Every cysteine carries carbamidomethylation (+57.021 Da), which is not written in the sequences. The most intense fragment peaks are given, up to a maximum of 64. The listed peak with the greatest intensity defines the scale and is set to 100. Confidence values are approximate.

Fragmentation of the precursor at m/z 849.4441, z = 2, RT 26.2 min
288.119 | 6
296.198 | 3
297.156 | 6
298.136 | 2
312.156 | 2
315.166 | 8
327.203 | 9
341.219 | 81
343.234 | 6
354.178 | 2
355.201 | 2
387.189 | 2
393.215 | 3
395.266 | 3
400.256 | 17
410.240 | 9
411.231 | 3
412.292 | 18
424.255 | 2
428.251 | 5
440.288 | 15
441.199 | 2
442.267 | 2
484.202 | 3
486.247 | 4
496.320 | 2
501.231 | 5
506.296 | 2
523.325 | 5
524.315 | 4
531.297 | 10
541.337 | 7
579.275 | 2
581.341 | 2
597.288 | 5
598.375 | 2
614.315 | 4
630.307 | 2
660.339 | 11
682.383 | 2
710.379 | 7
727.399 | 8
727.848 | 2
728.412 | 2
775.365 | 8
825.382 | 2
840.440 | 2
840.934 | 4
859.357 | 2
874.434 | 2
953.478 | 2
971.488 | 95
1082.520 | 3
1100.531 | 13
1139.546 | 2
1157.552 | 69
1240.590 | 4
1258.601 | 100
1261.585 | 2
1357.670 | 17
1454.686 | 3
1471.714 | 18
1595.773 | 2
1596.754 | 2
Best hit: ILNVTGEPVDEMGPVK, probability 99%
PTMs: none; Molecular formula: C74H124N18O25S; Theoretical neutral mass: 1696.8706 Da; Mass error: +1.8 ppm; Explained intensity: 88%; Bonds covered: 12 of 15; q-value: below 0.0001; Species: Myxococcus xanthus; Order not shown by the fragments: P14-K16
Explained peaks:
- internal TGE, 288.119
- internal NVT-H2O, 297.156
- internal PVD, 312.156
- internal NVT, 315.166
- internal LNV, 327.203
- b3+, 341.219
- y3+, 343.234
- internal VTGE, 387.189
- y4+, 400.256
- a4+, 412.292
- internal LNVT, 428.251
- b4+, 440.288
- internal EPVD, 441.199
- y9++, 486.247
- b5-H2O+, 523.325
- y5+, 531.297
- b5+, 541.337
- y11++, 579.275
- y6+, 660.339
- b7-NH3+, 710.379
- b7+, 727.399
- y14-NH3++, 727.848
- y7+, 775.365
- parent-H2O++, 840.440
- parent-NH3++, 840.934
- y8+, 874.434
- y9-H2O+, 953.478
- y9+, 971.488
- y10-H2O+, 1082.520
- y10+, 1100.531
- y11-H2O+, 1139.546
- y11+, 1157.552
- y12-H2O+, 1240.590
- y12+, 1258.601
- y13+, 1357.670
- y14-NH3+, 1454.686
- y14+, 1471.714

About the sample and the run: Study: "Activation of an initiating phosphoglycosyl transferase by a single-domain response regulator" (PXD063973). Species sampled: Myxococcus xanthus DK 1622. Conditions of this sample: strain: DK1622 background; material: cells. Cleaved with trypsin. For these measurements the instrument was Orbitrap Exploris 480 and fragmentation was done by HCD.